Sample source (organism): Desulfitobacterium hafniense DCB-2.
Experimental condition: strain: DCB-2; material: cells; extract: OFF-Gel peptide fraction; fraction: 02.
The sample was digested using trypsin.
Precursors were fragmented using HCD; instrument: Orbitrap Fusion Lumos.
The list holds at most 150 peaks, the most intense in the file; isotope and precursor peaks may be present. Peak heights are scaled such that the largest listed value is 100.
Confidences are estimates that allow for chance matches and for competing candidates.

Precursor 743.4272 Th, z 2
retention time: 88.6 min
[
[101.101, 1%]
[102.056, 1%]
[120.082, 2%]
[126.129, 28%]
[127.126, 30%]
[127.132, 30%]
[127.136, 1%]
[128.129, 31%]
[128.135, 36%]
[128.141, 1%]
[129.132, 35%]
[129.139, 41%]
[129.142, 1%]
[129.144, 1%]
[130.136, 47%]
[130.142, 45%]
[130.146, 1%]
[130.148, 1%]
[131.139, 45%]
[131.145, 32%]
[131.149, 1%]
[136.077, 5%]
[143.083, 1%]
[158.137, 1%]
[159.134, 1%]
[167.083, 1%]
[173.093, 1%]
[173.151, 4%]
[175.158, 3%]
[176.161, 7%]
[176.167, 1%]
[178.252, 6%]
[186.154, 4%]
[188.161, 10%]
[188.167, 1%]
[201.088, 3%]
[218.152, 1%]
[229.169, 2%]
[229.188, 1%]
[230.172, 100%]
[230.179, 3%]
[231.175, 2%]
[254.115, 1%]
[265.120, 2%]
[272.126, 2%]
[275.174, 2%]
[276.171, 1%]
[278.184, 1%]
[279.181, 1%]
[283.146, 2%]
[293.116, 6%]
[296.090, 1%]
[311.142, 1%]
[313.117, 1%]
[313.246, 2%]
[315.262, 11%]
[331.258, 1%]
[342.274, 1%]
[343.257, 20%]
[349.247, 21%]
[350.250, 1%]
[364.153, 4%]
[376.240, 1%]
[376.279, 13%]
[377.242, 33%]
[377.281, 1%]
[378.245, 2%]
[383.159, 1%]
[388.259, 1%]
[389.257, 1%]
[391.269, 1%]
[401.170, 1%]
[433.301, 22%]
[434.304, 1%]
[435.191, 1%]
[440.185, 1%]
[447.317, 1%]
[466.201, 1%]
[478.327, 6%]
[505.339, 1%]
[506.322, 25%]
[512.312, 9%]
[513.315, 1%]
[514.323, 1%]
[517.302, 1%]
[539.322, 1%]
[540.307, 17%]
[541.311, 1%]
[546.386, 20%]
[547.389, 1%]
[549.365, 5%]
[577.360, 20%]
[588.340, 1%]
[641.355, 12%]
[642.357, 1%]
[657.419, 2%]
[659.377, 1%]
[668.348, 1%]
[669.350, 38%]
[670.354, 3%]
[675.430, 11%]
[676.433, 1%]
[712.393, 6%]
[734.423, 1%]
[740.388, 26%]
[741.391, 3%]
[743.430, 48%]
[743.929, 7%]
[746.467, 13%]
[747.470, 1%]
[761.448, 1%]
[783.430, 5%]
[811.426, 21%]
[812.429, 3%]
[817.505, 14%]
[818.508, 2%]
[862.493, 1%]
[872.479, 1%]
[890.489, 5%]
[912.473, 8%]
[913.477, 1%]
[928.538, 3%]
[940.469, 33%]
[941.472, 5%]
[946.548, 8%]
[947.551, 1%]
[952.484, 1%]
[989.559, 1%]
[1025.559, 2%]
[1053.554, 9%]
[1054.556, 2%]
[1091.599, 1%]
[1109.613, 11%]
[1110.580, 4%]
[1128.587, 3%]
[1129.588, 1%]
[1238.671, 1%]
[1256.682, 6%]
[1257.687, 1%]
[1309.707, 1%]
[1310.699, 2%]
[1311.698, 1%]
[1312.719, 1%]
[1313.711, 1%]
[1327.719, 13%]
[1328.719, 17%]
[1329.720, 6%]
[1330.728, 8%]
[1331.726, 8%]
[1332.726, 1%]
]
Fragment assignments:
y1+ +K(+229.16): 376.279
y2+ +G: 433.301
y3+ +L: 546.386
y4+ +E: 675.430
y5+ +A: 746.467
y6+ +A: 817.505
y7+ +E: 946.548
y8+ +Y: 1109.613
b1+ +(+229.16)-F: 377.242
b2+ +Y: 540.307
b3+ +E: 669.350
b4+ +A: 740.388
b5+ +A: 811.426
b6+ +E: 940.469
b7+ +L: 1053.554
b8+ +G: 1110.580
y4-H2O+: 657.419
y7-H2O+: 928.538
y8-H2O+: 1091.599
a1+: 349.247
a2+: 512.312
a3+: 641.355
a4+: 712.393
a5+: 783.430
a6+: 912.473
a7+: 1025.559
p-H2O++: 734.423
p++: 743.430
int(AA): 143.083
int(EA-CO): 173.093
int(EA): 201.088
int(EAA-H2O): 254.115
int(YE-CO): 265.120
int(EAA): 272.126
int(YE): 293.116
int(YEA): 364.153
int(EAAE): 401.170
int(YEAA): 435.191
Imm-E: 102.056
Imm-F: 120.082
Imm-Y: 136.077
cleaved tag: 230.172
reporter ion: 126.129
reporter ion: 127.126
reporter ion: 127.132
reporter ion: 127.136
reporter ion: 128.129
reporter ion: 128.135
reporter ion: 128.141
reporter ion: 129.132
reporter ion: 129.139
reporter ion: 129.142
reporter ion: 129.144
reporter ion: 130.136
reporter ion: 130.142
reporter ion: 130.146
reporter ion: 130.148
reporter ion: 131.139
reporter ion: 131.145
reporter ion: 131.149
cleaved tag isotope: 231.175
a1+ isotope: 350.250
y1+ isotope: 377.281
b1+ isotope: 378.245
y2+ isotope: 434.304
a2+ isotope: 513.315
b2+ isotope: 541.311
y3+ isotope: 547.389
a3+ isotope: 642.357
b3+ isotope: 670.354
y4+ isotope: 676.433
b4+ isotope: 741.391
p++ isotope: 743.929
y5+ isotope: 747.470
b5+ isotope: 812.429
y6+ isotope: 818.508
a6+ isotope: 913.477
b6+ isotope: 941.472
y7+ isotope: 947.551
b7+ isotope: 1054.556
Best hit: (+229.16)-FYEAAELGK(+229.16) - 99%
Formula: C64[13C]8H110N12[15N]2O19
Theoretical neutral mass: 1484.8281 Da
Mass error: +7.9 ppm
Backbone bonds with an ion: 8 of 8
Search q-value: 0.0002
Protein: Type I-B CRISPR-associated protein Cas8b/Csh1 (Dhaf_3939, B8FSG5)
Protein positions: 222-230
Neutral mass: 1484.840 Da